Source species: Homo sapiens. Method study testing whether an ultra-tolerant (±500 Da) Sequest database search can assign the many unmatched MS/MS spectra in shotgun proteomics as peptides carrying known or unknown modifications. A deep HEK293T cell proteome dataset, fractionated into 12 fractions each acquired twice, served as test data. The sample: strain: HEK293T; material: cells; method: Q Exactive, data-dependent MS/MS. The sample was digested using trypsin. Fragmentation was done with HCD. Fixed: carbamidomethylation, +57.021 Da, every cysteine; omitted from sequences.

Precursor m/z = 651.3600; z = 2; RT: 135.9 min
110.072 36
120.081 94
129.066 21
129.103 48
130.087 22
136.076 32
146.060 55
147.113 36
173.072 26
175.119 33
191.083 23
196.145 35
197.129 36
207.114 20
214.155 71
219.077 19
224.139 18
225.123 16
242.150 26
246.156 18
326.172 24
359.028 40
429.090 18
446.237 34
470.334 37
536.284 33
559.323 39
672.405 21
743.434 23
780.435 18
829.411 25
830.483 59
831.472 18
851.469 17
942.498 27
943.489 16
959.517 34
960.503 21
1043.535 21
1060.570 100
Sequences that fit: {"QITQ(deam)SALLAEAR": 0.99}
Modified residues: deamidation on Q4
Elemental formula: C55H96N16O20
Calculated monoisotopic mass: 1300.6987 Da
Precursor mass error: +5.2 ppm
Source protein: DNA-dependent protein kinase catalytic subunit (PRKDC, P78527)
Position in protein: 2951-2962
Taxon: Homo sapiens
Matched peaks: [(175.12, "y1"), (214.16, "a2"), (224.14, "b2-H2O"), (225.12, "b2-NH3"), (242.15, "b2"), (246.16, "y2"), (326.17, "b3-NH3"), (446.24, "y4"), (559.32, "y5"), (672.41, "y6"), (830.48, "y8"), (942.50, "y9-NH3"), (959.52, "y9"), (1043.54, "y10-NH3"), (1060.57, "y10")]